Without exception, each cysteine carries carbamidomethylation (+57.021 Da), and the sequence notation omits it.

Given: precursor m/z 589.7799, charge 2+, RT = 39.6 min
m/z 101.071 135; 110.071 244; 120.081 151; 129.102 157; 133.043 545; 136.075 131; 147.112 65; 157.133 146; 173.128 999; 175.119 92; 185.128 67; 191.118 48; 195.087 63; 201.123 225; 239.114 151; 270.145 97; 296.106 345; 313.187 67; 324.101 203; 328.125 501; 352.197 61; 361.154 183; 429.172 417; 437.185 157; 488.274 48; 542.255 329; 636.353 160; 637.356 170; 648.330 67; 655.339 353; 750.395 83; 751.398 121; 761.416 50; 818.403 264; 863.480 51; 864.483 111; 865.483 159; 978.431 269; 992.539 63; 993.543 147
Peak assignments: 110.071 [immonium H], 133.043 [immonium C(cam)], 136.075 [immonium Y], 173.128 [a(2)], 195.087 [HG internal], 201.123 [b(2)], 239.114 [TH internal], 296.106 [CY-CO internal], 324.101 [CY internal], 328.125 [y(3)], 352.197 [ITH internal], 361.154 [b(3)], 429.172 [y(4)], 437.185 [LCY internal], 542.255 [y(5)], 655.339 [y(6)], 818.403 [y(7)], 978.431 [y(8)]
Proposed sequence: SLCYIITHGD 99%
Modified residues: only the fixed ones
Molecular formula: C51H79N13O17S
Precursor error: +1.3 ppm
Intensity explained: 71%
Bond coverage: 6 of 9
Protein match: Myosin regulatory light chain 2, atrial isoform (MYL7, Q01449)
Position in protein: 162-171
Organism: Homo sapiens
Cleavage: one end was not made by the enzyme

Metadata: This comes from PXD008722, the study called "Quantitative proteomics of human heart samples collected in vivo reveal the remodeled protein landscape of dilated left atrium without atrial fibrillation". This sample is of Homo sapiens origin. Sample conditions: material: right atrium biopsy; clinical group: mitral valve regurgitation; fraction: 1. The proteins were cleaved with trypsin. Which instrument and fragmentation? Q Exactive and HCD.